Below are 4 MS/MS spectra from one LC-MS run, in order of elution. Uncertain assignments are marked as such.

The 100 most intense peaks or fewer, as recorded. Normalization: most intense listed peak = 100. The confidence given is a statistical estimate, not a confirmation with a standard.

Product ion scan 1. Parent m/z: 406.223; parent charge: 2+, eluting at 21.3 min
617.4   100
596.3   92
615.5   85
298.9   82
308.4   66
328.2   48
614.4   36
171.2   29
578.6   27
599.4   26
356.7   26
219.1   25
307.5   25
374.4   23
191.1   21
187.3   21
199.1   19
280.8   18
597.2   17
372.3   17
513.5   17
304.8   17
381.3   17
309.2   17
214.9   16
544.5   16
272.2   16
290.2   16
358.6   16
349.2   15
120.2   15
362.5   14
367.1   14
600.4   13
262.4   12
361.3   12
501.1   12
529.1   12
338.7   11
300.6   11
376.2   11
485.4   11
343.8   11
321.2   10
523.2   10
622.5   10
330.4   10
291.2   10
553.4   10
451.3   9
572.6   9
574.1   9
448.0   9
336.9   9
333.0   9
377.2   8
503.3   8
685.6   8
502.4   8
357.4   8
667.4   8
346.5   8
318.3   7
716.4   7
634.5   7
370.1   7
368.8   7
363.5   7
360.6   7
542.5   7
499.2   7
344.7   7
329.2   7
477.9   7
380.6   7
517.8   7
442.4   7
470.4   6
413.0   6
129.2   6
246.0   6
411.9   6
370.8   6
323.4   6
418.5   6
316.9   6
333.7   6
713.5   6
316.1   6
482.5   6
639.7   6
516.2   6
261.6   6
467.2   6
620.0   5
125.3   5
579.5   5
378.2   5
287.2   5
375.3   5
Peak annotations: none
Peptide call: none found

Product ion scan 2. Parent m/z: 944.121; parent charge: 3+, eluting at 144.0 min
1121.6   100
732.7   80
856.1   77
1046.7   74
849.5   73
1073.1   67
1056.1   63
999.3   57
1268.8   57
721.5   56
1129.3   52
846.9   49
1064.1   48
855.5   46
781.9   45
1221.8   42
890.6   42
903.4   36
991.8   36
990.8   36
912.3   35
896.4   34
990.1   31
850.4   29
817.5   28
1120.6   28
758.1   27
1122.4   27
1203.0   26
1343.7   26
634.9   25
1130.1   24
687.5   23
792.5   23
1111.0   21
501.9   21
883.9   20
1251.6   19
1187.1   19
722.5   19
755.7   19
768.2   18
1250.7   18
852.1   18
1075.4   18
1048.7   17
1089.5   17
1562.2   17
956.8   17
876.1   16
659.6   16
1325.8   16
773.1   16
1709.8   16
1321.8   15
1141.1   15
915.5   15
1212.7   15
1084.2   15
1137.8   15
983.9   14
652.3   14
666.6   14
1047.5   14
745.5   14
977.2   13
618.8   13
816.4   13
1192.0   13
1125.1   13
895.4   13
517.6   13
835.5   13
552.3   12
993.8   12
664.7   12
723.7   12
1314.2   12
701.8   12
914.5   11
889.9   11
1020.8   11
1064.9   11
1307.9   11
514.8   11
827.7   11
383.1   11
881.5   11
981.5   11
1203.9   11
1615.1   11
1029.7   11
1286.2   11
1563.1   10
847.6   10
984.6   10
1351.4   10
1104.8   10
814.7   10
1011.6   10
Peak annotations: none
Peptide call: no peptide assigned

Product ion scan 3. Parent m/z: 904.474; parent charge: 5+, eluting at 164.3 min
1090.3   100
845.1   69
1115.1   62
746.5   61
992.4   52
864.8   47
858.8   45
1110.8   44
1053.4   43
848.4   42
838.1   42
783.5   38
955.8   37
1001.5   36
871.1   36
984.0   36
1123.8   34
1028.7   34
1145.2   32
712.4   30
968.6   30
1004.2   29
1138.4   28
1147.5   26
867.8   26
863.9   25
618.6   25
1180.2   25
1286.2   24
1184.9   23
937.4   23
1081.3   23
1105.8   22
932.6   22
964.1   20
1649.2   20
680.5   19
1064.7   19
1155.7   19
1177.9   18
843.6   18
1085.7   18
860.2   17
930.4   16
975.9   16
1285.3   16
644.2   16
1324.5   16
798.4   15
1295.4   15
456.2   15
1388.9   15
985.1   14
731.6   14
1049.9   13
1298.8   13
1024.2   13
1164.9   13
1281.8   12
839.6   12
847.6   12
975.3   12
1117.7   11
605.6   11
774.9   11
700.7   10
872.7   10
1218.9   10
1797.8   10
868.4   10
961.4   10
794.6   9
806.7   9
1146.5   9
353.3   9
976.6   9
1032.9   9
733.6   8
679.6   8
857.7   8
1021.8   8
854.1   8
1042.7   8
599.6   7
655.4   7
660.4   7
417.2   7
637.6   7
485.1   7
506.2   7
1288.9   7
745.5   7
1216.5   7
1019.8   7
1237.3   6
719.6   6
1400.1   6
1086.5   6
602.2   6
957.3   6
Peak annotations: none
Peptide call: none found

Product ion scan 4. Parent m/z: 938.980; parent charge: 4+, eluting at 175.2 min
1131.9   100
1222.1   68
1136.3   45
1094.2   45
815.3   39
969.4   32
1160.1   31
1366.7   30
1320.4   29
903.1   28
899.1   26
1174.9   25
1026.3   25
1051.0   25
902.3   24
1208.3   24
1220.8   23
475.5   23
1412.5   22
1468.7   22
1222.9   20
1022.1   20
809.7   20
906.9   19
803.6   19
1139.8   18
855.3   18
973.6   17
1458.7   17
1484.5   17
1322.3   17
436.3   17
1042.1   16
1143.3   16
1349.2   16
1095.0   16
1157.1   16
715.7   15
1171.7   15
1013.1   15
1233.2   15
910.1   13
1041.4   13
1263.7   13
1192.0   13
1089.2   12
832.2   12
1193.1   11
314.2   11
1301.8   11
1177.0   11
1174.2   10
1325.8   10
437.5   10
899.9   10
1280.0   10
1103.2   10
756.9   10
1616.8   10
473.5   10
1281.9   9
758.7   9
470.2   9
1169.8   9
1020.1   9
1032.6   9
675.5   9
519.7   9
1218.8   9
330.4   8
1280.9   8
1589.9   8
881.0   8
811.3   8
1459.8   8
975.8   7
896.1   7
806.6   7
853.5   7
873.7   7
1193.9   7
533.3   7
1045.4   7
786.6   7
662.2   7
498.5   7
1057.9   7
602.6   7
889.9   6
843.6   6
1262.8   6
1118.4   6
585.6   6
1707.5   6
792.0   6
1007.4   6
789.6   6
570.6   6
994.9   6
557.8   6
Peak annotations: none
Peptide call: not identified

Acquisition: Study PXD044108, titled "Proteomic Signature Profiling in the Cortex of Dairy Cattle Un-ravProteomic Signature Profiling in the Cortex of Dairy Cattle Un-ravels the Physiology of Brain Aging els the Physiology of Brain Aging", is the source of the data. The origin of the sample is Bos taurus. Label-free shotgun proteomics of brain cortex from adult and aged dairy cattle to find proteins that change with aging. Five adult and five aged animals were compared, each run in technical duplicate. Sample conditions: material: brain cortex; health: healthy; treatment: adult (7-12 years). The peptides come from proteins digested with trypsin. Mass spectrometer LTQ Orbitrap, fragmentation CID. The fragment scans are low resolution (about ±0.5 m/z).